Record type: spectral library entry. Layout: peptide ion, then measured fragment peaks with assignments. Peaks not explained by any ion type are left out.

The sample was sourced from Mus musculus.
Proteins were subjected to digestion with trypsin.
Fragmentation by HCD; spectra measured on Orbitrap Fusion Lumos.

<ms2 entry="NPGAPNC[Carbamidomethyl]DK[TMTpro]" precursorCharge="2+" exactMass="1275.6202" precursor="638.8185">
<moz>155.081 184.108 195.076 212.103 226.119 251.114 252.098 269.125 275.081 305.214 312.167 322.151 323.135 340.161 372.133 420.713 437.215 451.320 460.234 460.727 469.240 487.161 504.759 566.347 581.796 726.378 823.396 840.421 919.462 920.448 937.474 1008.515 1065.531</moz>
<rel>8 10 14 79 15 13 19 39 2 7 8 4 26 15 6 6 2 44 3 14 63 7 9 31 21 39 6 26 4 7 100 9 7</rel>
<annotation>"internal PG" "a(2)" "b(2)-17" "b(2)" "internal PGA" "b(3)-18" "b(3)-17" "b(3)" "internal NC[Carbamidomethyl]" "intact tag" "a(4)" "b(4)-18" "b(4)-17" "b(4)" "internal PNC[Carbamidomethyl]" "y(4)(2+)" "b(5)" "y(1)" "y(5)-18(2+)" "y(5)-17(2+)" "y(5)(2+)" "internal PNC[Carbamidomethyl]D" "y(6)(2+)" "y(2)" "y(8)(2+)" "y(3)" "y(4)-17" "y(4)" "y(5)-18" "y(5)-17" "y(5)" "y(6)" "y(7)"</annotation>
</ms2>
Reliability: 99%

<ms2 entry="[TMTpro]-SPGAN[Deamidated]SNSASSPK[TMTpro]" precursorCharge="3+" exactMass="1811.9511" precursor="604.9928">
<moz>274.690 305.214 341.145 392.246 451.320 546.321 548.373 617.356 635.405 722.437 732.382 793.474 801.407 819.417</moz>
<rel>26 13 8 52 45 22 100 29 18 25 30 6 11 17</rel>
<annotation>"y(2)(2+)" "intact tag" "internal PGAN[Deamidated]" "b(1)" "y(1)" "b(3)" "y(2)" "b(4)" "y(3)" "y(4)" "b(5)" "y(5)" "b(6)-18" "b(6)"</annotation>
</ms2>
Reliability: 99%

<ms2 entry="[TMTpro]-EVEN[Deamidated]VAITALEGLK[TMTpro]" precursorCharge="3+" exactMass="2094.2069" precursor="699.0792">
<moz>451.321 564.407 621.424 662.370 750.469 777.398 876.463 947.501</moz>
<rel>100 19 76 30 24 51 84 81</rel>
<annotation>"y(1)" "y(2)" "y(3)" "b(3)" "y(4)" "b(4)" "b(5)" "b(6)"</annotation>
</ms2>
Reliability: 99%

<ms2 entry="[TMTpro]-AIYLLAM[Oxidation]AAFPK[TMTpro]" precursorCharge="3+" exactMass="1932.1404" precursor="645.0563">
<moz>120.081 136.076 191.085 219.080 274.690 290.117 305.215 348.257 376.252 451.321 489.337 548.374 652.400 695.446 765.484 878.570 949.607</moz>
<rel>9 3 4 10 12 8 12 3 4 37 9 100 21 10 43 13 9</rel>
<annotation>"imm. F" "imm. Y" "internal AM[Oxidation]-28" "internal AM[Oxidation]" "y(2)(2+)" "internal AM[Oxidation]A" "intact tag" "a(1)" "b(1)" "y(1)" "b(2)" "y(2)" "b(3)" "y(3)" "b(4)" "b(5)" "b(6)"</annotation>
</ms2>
Reliability: 99%